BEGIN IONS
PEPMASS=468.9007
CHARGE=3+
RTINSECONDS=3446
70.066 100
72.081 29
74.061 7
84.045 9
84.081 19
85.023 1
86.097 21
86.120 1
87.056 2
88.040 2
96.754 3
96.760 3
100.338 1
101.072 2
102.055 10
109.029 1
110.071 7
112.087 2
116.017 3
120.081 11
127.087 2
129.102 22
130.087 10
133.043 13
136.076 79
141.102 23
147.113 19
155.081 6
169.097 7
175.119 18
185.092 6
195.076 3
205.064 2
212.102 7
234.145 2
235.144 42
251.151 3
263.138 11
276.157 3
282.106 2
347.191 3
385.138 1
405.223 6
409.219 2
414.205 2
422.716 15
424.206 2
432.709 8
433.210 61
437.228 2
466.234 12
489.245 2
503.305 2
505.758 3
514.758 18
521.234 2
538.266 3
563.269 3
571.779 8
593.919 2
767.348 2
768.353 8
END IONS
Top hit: YVNPSPEDATRR
Conf.: 98%
Monoisotopic mass: 1403.6793 Da
Share of listed intensity explained: 57%
Bond coverage: 6 of 11
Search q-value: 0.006
Order not shown by the fragments: Y1-V2, P6-D8, A9-R11
Annotated peaks:
- immonium P, 70.066
- immonium V, 72.081
- immonium T, 74.061
- immonium E-H2O, 84.045
- immonium N, 87.056
- immonium D, 88.040
- immonium E, 102.055
- immonium R-NH3, 112.087
- immonium Y, 136.076
- y1+, 175.119
- int. PS, 185.092
- int. NP, 212.102
- a2+, 235.144
- b2+, 263.138
- y7-NH3++, 414.205
- y7++, 422.716
- y8++, 466.234
- y4+, 503.305
- y9-H2O++, 505.758
- y9++, 514.758
- y10-NH3++, 563.269
- y10++, 571.779

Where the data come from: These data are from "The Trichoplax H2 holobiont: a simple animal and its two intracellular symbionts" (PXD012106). Taxon: Trichoplax sp. H2. The sample: material: whole animals. The proteins were cleaved with trypsin. Measured on Q Exactive (HCD).